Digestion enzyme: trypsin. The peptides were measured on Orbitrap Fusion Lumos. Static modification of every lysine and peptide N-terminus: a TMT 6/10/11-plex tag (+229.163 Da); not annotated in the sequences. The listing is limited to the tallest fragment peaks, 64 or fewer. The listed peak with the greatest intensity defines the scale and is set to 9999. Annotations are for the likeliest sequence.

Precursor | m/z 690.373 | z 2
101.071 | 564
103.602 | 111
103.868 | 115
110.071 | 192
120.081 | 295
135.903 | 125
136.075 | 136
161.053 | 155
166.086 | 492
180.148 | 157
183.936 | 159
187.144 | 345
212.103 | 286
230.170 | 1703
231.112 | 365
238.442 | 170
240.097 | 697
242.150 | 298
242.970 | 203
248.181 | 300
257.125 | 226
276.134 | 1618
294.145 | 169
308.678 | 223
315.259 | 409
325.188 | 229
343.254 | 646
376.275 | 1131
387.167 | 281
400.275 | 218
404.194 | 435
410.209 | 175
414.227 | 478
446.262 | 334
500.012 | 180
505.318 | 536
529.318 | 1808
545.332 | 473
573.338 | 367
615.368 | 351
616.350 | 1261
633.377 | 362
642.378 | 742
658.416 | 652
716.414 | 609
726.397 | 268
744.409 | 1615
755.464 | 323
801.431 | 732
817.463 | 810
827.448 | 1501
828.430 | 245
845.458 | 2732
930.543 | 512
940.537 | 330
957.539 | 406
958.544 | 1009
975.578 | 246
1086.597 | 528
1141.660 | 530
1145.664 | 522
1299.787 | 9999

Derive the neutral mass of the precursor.
Neutral mass: 1378.731 Da; formula: (m/z − 1.00728) × 2.

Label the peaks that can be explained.
101.071 = immonium Q | 120.081 = immonium F | 166.086 = y1 | 230.170 = whole tag | 276.134 = y2-H2O | 294.145 = y2 | 315.259 = a1 | 343.254 = b1 | 400.275 = b2 | 404.194 = y3-H2O | 529.318 = b3 | 616.350 = b4 | 716.414 = a5 | 726.397 = b5-H2O | 744.409 = b5 | 817.463 = a6 | 827.448 = b6-H2O | 828.430 = b6-NH3 | 845.458 = b6 | 930.543 = a7 | 940.537 = b7-H2O | 958.544 = b7 | 1086.597 = b8

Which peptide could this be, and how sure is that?
LGESQTLQQF, high

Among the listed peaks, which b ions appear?
b1, b2, b3, b4, b5, b6, b7 and b8.